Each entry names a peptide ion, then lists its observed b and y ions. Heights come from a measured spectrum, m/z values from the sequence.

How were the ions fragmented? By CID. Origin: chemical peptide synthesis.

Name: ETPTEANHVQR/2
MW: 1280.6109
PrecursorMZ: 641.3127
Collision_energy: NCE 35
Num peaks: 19
303.178 6 y2+
328.150 2 b3+
402.246 5 y3+
427.217 3 y7++
440.693 1 b8++
477.741 1 y8++
526.268 100 y9++
539.305 8 y4+
558.241 2 b5+
576.791 14 y10++
629.278 2 b6+
653.348 4 y5+
724.385 13 y6+
743.321 2 b7+
853.427 4 y7+
880.380 2 b8+
954.475 2 y8+
979.448 4 b9+
1051.528 9 y9+

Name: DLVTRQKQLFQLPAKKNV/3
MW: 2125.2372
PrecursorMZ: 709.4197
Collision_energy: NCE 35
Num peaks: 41
229.118 9 b2+
232.129 4 y2+
328.187 6 b3+
357.201 1 b6++
360.224 10 y3+
421.248 1 b7++
429.234 3 b4+
449.279 1 y8++
485.277 13 b8++
488.319 8 y4+
522.814 8 y9++
541.819 8 b9++
559.356 5 y5+
579.356 5 y10++
585.336 16 b5+
615.354 14 b10++
643.385 8 y11++
656.409 100 y6+
679.383 12 b11++
713.394 13 b6+
735.925 46 b12++
769.493 27 y7+
771.462 5 y13++
784.451 5 b13++
819.970 10 b14++
841.489 21 b7+
849.512 2 y14++
884.017 53 b15++
897.552 11 y8+
900.036 17 y15++
948.065 75 b16++
949.570 40 y16++
969.548 9 b8+
1005.086 1 b17++
1006.112 3 y17++
1044.620 15 y9+
1082.632 10 b9+
1157.704 4 y10+
1229.700 3 b10+
1357.759 2 b11+
1470.843 6 b12+

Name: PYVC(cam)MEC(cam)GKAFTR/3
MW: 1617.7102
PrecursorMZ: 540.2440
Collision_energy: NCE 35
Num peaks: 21
247.640 1 y4++
261.123 16 b2+
276.167 4 y2+
360.192 4 b3+
420.213 7 y7++
423.235 3 y3+
484.735 3 y8++
494.272 8 y4+
520.222 4 b4+
550.255 5 y9++
598.748 2 b10++
622.367 4 y5+
630.270 40 y10++
651.263 2 b5+
672.283 2 b11++
679.804 100 y11++
722.807 2 b12++
761.336 33 y12++
780.305 2 b6+
839.419 3 y7+
1099.502 1 y9+

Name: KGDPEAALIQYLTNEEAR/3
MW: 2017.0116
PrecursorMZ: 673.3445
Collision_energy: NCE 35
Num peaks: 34
246.156 8 y2+
301.151 3 b3+
335.164 2 b7++
360.170 2 y6++
375.199 9 y3+
391.706 9 b8++
416.712 6 y7++
448.248 27 b9++
498.243 13 y8++
504.241 15 y4+
512.277 21 b10++
527.246 2 b5+
562.273 16 y9++
593.809 100 b11++
598.283 5 b6+
618.284 41 y5+
618.815 16 y10++
650.351 81 b12++
700.875 42 b13++
719.332 70 y6+
757.896 10 b14++
782.404 41 b8+
822.417 20 b15++
832.416 28 y7+
859.441 2 y15++
886.939 27 b16++
895.488 20 b9+
922.457 29 b17++
945.466 2 y17++
995.479 27 y8+
1023.547 20 b10+
1123.538 7 y9+
1186.610 9 b11+
1299.694 2 b12+

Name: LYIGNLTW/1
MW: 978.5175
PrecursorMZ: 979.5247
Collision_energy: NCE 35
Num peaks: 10
306.145 5 y2+
390.239 3 b3+
419.229 6 y3+
533.272 6 y4+
561.303 27 b5+
590.293 15 y5+
674.387 81 b6+
703.377 100 y6+
775.435 74 b7+
866.441 2 y7+

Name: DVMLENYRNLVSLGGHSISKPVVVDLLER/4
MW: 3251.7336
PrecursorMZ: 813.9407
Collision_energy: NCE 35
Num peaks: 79
304.162 2 y2+
323.182 2 y5++
346.143 4 b3+
372.716 2 y6++
417.246 6 y3+
459.227 3 b4+
471.785 2 y8++
511.242 2 b8++
520.311 22 y9++
530.330 21 y4+
531.310 10 y14+++
550.318 5 y15+++
568.264 12 b9++
569.325 12 y16+++
584.358 3 y10++
588.270 5 b5+
600.302 2 b16+++
607.019 7 y17+++
624.806 32 b10++
627.874 7 y11++
629.312 3 b17+++
636.030 12 y18+++
645.357 26 y5+
667.007 9 b18+++
669.053 11 y19+++
674.340 7 b11++
684.417 5 y12++
696.018 5 b19+++
702.313 6 b6+
706.748 5 y20+++
717.856 11 b12++
727.932 19 y13++
738.716 10 b20+++
744.425 43 y6+
771.067 12 b21+++
774.398 12 b13++
796.462 31 y14++
802.909 15 b14++
804.090 8 b22+++
824.973 4 y15++
831.419 7 b15++
837.113 7 b23+++
843.493 37 y7+
851.150 9 y23+++
853.483 60 y16++
865.376 3 b7+
870.135 12 b24+++
889.164 36 y24+++
899.949 11 b16++
908.478 26 b25+++
910.025 14 y17++
932.179 48 y25+++
942.562 15 y8+
943.465 20 b17++
953.541 100 y18++
969.873 72 y26+++
983.867 11 b27+++
1000.007 25 b18++
1003.076 36 y19++
1013.553 92 y27+++
1021.477 8 b8+
1026.881 8 b28+++
1039.615 32 y9+
1043.523 19 b19++
1059.618 4 y20++
1107.570 52 b20++
1116.639 7 y21++
1135.520 11 b9+
1205.631 6 b22++
1248.604 11 b10+
1254.742 7 y11+
1255.165 5 b23++
1347.673 7 b11+
1367.826 2 y12+
1434.705 2 b12+
1454.858 3 y13+
1547.789 3 b13+
1604.810 1 b14+
1661.832 1 b15+

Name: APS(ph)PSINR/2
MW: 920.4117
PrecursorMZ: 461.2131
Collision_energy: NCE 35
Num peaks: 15
169.097 18 b2+
175.119 9 y1+
289.162 12 y2+
293.669 7 y5++
336.096 30 b3+
377.168 11 y6++
402.246 12 y3+
425.695 100 y7++
433.148 9 b4+
489.278 5 y4+
520.180 1 b5+
586.331 80 y5+
747.307 4 b7+
753.329 12 y6+
850.382 1 y7+

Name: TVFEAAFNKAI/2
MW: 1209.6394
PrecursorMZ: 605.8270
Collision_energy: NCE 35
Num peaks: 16
201.123 18 b2+
331.234 5 y3+
348.192 12 b3+
445.277 13 y4+
477.234 10 b4+
505.769 94 y9++
548.271 11 b5+
555.303 3 y10++
592.345 25 y5+
619.309 7 b6+
663.382 30 y6+
734.420 35 y7+
766.377 6 b7+
863.462 24 y8+
880.420 2 b8+
1010.531 100 y9+

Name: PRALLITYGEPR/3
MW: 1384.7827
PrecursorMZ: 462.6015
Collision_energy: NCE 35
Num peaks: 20
175.119 7 y1+
201.111 2 y3++
272.172 53 y2+
276.187 5 b5++
311.153 53 y5++
332.729 30 b6++
361.677 100 y6++
383.253 86 b7++
401.214 42 y3+
418.219 14 y7++
438.282 7 b4+
458.236 72 y4+
493.295 21 b9++
551.366 26 b5+
557.816 28 b10++
606.343 5 b11++
621.299 67 y5+
664.450 60 b6+
722.347 26 y6+
765.498 33 b7+

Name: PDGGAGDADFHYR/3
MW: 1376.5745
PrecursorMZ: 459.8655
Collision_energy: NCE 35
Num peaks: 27
175.119 6 y1+
213.087 21 b2+
238.124 19 y3++
270.108 5 b3+
311.658 87 y4++
327.130 3 b4+
338.182 34 y2+
369.172 14 y5++
398.167 9 b5+
404.690 74 y6++
455.188 1 b6+
475.241 33 y3+
490.715 42 y8++
520.707 9 b11++
526.233 21 y9++
554.744 12 y10++
570.215 41 b7+
583.255 100 y11++
602.239 3 b12++
622.310 24 y4+
641.253 70 b8+
737.337 16 y5+
756.279 23 b9+
808.374 10 y6+
903.348 3 b10+
923.401 4 y7+
980.422 6 y8+

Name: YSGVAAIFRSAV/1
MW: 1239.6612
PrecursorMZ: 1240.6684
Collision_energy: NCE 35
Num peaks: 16
407.193 2 b4+
432.257 6 y4+
478.230 2 b5+
549.267 13 b6+
579.325 12 y5+
662.351 15 b7+
692.409 7 y6+
763.446 15 y7+
809.419 7 b8+
834.483 11 y8+
933.552 10 y9+
965.520 100 b9+
990.573 25 y10+
1052.552 35 b10+
1077.605 9 y11+
1123.589 47 b11+

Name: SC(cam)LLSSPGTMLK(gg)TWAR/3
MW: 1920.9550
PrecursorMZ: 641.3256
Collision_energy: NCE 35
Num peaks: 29
246.156 3 y2+
248.070 16 b2+
267.145 1 y4++
361.154 26 b3+
388.214 2 y5++
432.235 6 y3+
444.756 4 y6++
474.238 13 b4+
510.276 6 y7++
533.283 12 y4+
561.270 11 b5+
589.311 6 y9++
648.302 2 b6+
681.353 35 y11++
695.347 2 b12++
724.869 100 y12++
745.355 2 b7+
775.421 10 y5+
781.411 73 y13++
802.376 6 b8+
837.953 73 y14++
838.910 77 b14++
874.429 4 b15++
888.505 12 y6+
903.424 2 b9+
917.969 4 y15++
1019.545 3 y7+
1034.464 2 b10+
1274.667 1 y10+

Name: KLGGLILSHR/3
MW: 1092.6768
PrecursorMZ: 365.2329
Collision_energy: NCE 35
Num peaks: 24
121.597 3 b2++
156.593 4 y2++
175.119 26 y1+
200.109 18 y3++
235.160 6 b5++
242.186 29 b2+
256.651 43 y4++
291.702 4 b6++
312.178 19 y2+
313.193 18 y5++
348.244 35 b7++
356.229 69 b4+
369.735 1 y6++
391.760 3 b8++
398.245 5 y7++
399.210 100 y3+
426.756 43 y8++
460.290 8 b9++
469.313 54 b5+
483.298 53 y9++
512.294 68 y4+
582.397 56 b6+
625.378 5 y5+
695.481 4 b7+

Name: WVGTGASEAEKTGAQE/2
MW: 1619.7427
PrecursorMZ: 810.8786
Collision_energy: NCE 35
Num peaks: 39
276.119 11 y2+
286.155 15 b2+
343.176 4 b3+
347.156 6 y3+
404.178 8 y4+
417.204 1 y8++
444.224 9 b4+
501.246 5 b5+
505.225 28 y5+
525.241 3 y10++
558.770 3 b11++
560.759 1 y11++
572.283 16 b6+
589.270 2 y12++
633.320 74 y6+
637.804 7 b13++
639.794 6 y13++
659.315 43 b7+
668.305 86 y14++
673.323 10 b14++
717.839 9 y15++
737.352 65 b15++
762.363 64 y7+
788.357 26 b8+
833.400 77 y8+
859.394 15 b9+
962.443 38 y9+
988.437 33 b10+
1049.475 92 y10+
1116.532 41 b11+
1120.512 22 y11+
1177.533 54 y12+
1217.580 29 b12+
1274.601 14 b13+
1278.581 18 y13+
1335.602 100 y14+
1345.638 55 b14+
1434.671 3 y15+
1473.697 3 b15+